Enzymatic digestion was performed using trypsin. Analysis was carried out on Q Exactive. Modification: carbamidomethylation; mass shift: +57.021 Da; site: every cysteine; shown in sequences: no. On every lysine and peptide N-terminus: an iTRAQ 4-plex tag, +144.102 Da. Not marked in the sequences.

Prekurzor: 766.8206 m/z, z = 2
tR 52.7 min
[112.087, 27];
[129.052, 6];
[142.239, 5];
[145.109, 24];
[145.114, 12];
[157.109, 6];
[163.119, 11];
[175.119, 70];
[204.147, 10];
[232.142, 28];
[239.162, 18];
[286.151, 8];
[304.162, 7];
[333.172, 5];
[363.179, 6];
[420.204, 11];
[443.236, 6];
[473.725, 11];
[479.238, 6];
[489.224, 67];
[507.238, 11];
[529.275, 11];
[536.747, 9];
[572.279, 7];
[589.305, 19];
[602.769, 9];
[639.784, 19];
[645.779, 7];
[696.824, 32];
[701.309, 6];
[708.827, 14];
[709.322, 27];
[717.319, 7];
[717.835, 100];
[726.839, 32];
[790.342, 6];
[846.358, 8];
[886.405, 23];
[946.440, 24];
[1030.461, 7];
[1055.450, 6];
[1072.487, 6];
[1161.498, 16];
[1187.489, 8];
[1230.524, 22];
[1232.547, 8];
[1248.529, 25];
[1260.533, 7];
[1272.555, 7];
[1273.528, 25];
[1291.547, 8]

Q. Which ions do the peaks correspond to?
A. {"y1 +R": 175.119, "y2 +E": 304.162, "y4 +ER": 589.305, "y7 +PME": 946.440, "y7 2+": 473.725, "b1 +S": 232.142, "b2 +M": 363.179, "b3 +G": 420.204, "y1-H2O": 157.109, "y2-H2O": 286.151, "y3-NH3": 443.236, "y4-NH3": 572.279, "y9-H3PO4": 1072.487, "y9-H3PO4 2+": 536.747, "b4-H3PO4": 489.224, "b6-H3PO4": 717.319, "b7-H3PO4": 846.358, "a1": 204.147, "parent-H3PO4 2+": 717.835, "imm R-NH3": 112.087, "whole tag": 145.109}

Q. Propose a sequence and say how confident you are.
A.
1) SMGS(ph)PMEERER, 99%

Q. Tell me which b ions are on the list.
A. b1, b2 and b3.

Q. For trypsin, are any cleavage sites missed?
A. Missed cleavages: 1; C-terminal to R9.